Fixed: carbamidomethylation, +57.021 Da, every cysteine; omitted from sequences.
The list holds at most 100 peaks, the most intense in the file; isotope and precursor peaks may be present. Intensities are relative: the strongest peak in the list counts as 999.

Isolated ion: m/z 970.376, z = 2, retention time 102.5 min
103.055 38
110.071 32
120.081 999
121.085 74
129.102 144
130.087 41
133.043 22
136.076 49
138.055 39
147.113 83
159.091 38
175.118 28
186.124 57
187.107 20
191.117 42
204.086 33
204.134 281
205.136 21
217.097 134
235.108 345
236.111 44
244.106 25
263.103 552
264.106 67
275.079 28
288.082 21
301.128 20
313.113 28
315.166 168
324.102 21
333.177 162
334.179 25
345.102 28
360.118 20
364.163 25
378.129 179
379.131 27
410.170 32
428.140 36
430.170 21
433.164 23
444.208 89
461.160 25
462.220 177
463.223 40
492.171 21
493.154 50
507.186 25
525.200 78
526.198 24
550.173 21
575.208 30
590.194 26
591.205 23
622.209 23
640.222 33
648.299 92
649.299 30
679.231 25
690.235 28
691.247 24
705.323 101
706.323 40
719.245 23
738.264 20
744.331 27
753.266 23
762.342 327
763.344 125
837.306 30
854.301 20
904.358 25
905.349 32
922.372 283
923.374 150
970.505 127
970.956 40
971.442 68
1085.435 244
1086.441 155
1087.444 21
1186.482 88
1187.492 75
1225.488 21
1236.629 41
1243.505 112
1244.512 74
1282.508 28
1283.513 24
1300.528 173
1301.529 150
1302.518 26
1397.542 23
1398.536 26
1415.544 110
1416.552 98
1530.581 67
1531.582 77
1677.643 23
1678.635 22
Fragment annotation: y1 +K = 147.11, y2 +G = 204.13, y3 +E = 333.18, y4 +E = 462.22, y5 +W = 648.30, y6 +G = 705.32, y7 +G = 762.34, y8 +C = 922.37, y9 +Y = 1085.44, y10 +T = 1186.48, y11 +G = 1243.51, y12 +G = 1300.53, y13 +D = 1415.54, y14 +D = 1530.58, y15 +F = 1677.64, b2 +FD = 263.10, b3 +F = 410.17, b4 +D = 525.20, b5 +D = 640.22, y1-H2O = 129.10, y1-NH3 = 130.09, y2-H2O = 186.12, y2-NH3 = 187.11, y3-H2O = 315.17, y4-H2O = 444.21, y7-H2O = 744.33, y8-H2O = 904.36, y8-NH3 = 905.35, y11-H2O = 1225.49, y12-H2O = 1282.51, y13-H2O = 1397.54, y13-NH3 = 1398.54, b4-H2O = 507.19, b5-H2O = 622.21, b6-H2O = 679.23, b8-H2O = 837.31, a2 = 235.11, int GW = 244.11, int CGG = 275.08, int DDG = 288.08, int GGW = 301.13, int YC = 324.10, int DDGG = 345.10, int DFD = 378.13, int GGWE = 430.17, int CGGW = 461.16, int DFDD = 493.15, imm. F = 120.08, imm. C(cam) = 133.04, imm. Y = 136.08, imm. W = 159.09, imm. F iso1 = 121.09, y2 iso1 = 205.14, a2 iso1 = 236.11, b2 iso1 = 264.11, y3 iso1 = 334.18, int DFD iso1 = 379.13, y4 iso1 = 463.22, y5 iso1 = 649.30, y6 iso1 = 706.32, y7 iso1 = 763.34, y8 iso1 = 923.37, y9 iso1 = 1086.44, y9 iso2 = 1087.44, y10 iso1 = 1187.49, y11 iso1 = 1244.51, y12-H2O iso1 = 1283.51, y12 iso1 = 1301.53, y13 iso1 = 1416.55, y14 iso1 = 1531.58, y15 iso1 = 1678.64
Call: FDFDDGGTYCGGWEEGK
Conf.: 99%
PTMs: only the fixed ones | Matched intensity: 87% | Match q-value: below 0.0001 | Species: Mus musculus | Observed mass: 1938.737 Da

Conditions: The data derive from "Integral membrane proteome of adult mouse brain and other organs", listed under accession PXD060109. The sample analysed here came from Mus musculus. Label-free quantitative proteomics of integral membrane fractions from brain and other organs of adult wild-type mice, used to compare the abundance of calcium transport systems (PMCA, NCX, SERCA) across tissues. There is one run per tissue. Recorded for this sample: genotype: wild type; material: skeletal muscle; extract: integral membrane fraction (carbonate-extracted); time: adult. Digestion: trypsin.